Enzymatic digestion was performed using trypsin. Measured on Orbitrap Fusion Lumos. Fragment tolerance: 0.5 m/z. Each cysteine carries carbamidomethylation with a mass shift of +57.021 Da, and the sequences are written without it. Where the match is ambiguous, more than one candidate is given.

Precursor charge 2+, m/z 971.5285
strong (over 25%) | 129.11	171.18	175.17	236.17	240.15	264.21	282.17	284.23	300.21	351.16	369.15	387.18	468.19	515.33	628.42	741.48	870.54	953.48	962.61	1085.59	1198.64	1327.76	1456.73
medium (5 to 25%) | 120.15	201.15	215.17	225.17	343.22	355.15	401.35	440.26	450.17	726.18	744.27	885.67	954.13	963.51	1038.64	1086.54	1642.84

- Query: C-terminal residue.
  It is arginine (R).

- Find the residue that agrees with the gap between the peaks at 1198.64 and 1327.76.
  They sit 129.12 apart, and that matches glutamate (E) (residue mass 129.04).

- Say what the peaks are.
  175.17,y(1)
401.35,y(3)
515.33,y(4)
628.42,y(5)
741.48,y(6)
870.54,y(7)
1085.59,y(9)
1198.64,y(10)
1327.76,y(11)
1456.73,y(12)
1642.84,y(14)
300.21,b(2)
387.18,b(3)
744.27,b(6)
282.17,b(2)-H2O
369.15,b(3)-H2O
468.19,b(4)-H2O
953.48,b(8)-H2O
962.61,parent-H2O++
1086.54,y(9) isotope

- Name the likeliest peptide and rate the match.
  [Acetyl]-EKSVEELNTELLNLLR
Assignment confidence: 85%